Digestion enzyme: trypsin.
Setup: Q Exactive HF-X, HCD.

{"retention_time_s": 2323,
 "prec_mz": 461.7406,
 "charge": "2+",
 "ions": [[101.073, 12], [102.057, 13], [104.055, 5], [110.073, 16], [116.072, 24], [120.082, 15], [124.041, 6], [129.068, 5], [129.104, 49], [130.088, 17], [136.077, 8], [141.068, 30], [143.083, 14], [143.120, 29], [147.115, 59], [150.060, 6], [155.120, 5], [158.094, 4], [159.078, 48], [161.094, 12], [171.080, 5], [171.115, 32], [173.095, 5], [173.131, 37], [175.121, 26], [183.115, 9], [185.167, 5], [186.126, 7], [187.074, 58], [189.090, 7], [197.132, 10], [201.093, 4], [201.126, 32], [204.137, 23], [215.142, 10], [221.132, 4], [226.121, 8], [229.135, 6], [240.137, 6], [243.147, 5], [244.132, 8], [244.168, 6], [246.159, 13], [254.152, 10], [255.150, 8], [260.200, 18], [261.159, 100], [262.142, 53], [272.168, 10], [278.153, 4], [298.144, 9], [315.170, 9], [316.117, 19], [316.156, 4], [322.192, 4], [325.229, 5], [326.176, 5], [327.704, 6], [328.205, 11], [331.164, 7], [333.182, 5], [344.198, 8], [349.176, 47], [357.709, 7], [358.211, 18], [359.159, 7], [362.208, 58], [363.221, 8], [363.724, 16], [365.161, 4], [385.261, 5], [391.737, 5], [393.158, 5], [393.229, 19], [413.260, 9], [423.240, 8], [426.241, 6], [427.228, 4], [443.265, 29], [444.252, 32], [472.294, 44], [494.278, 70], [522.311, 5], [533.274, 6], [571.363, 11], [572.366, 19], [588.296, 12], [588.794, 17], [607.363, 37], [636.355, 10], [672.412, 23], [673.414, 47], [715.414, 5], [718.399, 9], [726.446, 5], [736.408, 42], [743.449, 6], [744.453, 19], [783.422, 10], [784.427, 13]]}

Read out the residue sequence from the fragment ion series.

The precursor ion at m/z 461.7406 carries charge 2+, so its neutral mass is 921.467 Da.

y ladder, starting at 19.018 for water plus a proton, read from the C-terminus:
y1 175.121: +156.103 = R
y2 246.159: +71.038 = A
y3 393.229: +147.070 = F
y4 494.278: +101.049 = T
y5 607.363: +113.085 = L/I
y6 736.408: +129.045 = E
The whole peptide (MH+) lies 186.07 above the last y ion, matching a gap that could be W, or A + D, or E + G

The b series is read from the N-terminus and starts from a proton (1.007):
b ion 187.074: +186.067 = a gap that could be W, or A + D, or E + G
b ion 316.117: +129.043 = E

Reading, N- to C-terminus: (186.067 Da)ELTFAR (unresolved stretches are given as masses). L is written for L/I.

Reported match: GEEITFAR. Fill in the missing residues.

GE accounts for the 186.067 gap (calc. 186.064).
Calculated mass 921.456 Da; observed 921.467 Da.

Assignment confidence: 99%
Peak identities:
imm. E: 102.057
imm. F: 120.082
y1-NH3: 158.094
a2: 159.078
y1: 175.121
b2: 187.074
y2-NH3: 229.135
y2: 246.159
b3: 316.117
y3: 393.229
y4: 494.278
y5: 607.363
y6-H2O: 718.399
y6: 736.408
Probable co-eluting peptide: STQGSHFNVTFR [z=3] - b2 189.090, y2 322.192, y3 423.240, y4 522.311, y5 636.355, y6 783.422